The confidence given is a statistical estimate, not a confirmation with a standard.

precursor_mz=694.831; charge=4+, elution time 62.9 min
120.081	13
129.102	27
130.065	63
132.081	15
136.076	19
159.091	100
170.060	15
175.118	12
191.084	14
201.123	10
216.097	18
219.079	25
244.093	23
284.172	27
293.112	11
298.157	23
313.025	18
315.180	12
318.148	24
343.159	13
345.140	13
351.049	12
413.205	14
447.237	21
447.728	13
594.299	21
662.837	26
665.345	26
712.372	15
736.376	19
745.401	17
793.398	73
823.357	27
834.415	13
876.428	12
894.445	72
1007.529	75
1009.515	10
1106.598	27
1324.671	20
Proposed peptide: WKYESEWTNEVSMVLTGAAFYHK
Match probability: 99%
Other possibilities: -
PTMs: none | Elemental formula: C129H182N30O37S | Explained intensity: 80% | Backbone bonds with an ion: 13 of 22 | Source protein: Exostosin-2 (EXT2, Q93063) | Organism: Homo sapiens | Order taken from the database: W1-K2, Y3-E6, W7-E10, S12-M13, H22-K23
Peak labels:
284.172: y2
447.237: y3
594.299: y4
665.345: y5
736.376: y6
793.398: y7
894.445: y8
447.728: y8²⁺
1007.529: y9
1106.598: y10
1324.671: y12
662.837: y12²⁺
712.372: y13²⁺
315.180: b2
823.357: b6
129.102: y1-H2O
876.428: y8-H2O
298.157: b2-NH3
191.084: SM-CO internal
216.097: TN internal
219.079: SM internal
244.093: NE internal
293.112: YE internal
318.148: VSM internal
343.159: NEV internal
345.140: TNE internal
120.081: imm. F
136.076: imm. Y
159.091: imm. W

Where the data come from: Biological source: Homo sapiens. The proteins underwent trypsin digestion. The technique used to fragment the peptides was HCD.